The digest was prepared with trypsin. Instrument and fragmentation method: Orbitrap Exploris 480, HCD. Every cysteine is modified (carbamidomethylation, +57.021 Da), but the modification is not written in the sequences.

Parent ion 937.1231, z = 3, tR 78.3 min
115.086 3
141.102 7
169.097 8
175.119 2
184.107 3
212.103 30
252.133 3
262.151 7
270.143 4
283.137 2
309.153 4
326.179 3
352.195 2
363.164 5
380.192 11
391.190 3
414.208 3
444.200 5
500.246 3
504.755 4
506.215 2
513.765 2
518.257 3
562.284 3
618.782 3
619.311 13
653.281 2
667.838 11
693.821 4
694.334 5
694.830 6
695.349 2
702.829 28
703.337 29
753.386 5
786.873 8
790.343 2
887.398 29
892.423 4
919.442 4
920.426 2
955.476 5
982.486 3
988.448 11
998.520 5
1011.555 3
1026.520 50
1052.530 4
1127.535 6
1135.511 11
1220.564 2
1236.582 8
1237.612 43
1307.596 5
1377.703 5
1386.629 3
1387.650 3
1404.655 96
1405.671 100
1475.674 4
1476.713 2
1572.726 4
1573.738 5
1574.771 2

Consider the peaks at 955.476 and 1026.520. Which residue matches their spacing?
The step is 71.044; alanine (A) has residue mass 71.037 and matches it.

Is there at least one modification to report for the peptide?
No.

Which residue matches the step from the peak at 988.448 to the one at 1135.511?
Here the gap is 147.063, a match for phenylalanine (F) with its residue mass of 147.068.

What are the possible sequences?
AEGRPLETTAPNPAPATFTPHFDESR
Probability: 0.99
Alternatives: -

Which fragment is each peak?
175.119 y1
262.151 y2
391.190 y3
506.215 y4
653.281 y5
790.343 y6
887.398 y7
444.200 y7++
988.448 y8
1135.511 y9
618.782 y10++
1307.596 y11
1404.655 y12
702.829 y12++
1475.674 y13
1572.726 y14
786.873 y14++
892.423 y16++
414.208 b4
753.386 b7
955.476 b9
1026.520 b10
513.765 b10++
562.284 b11++
1237.612 b12
619.311 b12++
667.838 b13++
1386.629 y12-H2O
693.821 y12-H2O++
504.755 b10-H2O++
694.830 b14-NH3++
998.520 a10
141.102 int. AP-CO
169.097 int. AP
184.107 int. PN-CO
212.103 int. PN
252.133 int. TAP-H2O
270.143 int. TAP
283.137 int. APN
309.153 int. PNP
380.192 int. APNP
518.257 int. PATFT
703.337 y12++ M+1
1405.671 y12 M+1
1573.738 y14 M+1

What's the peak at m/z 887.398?
Ion: y7. m/z: 887.398. Corresponds to the last 7 residues (PHFDESR), charge 1+.

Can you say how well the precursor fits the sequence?
The deviation from the calculated m/z of 937.1228 is +0.3 ppm.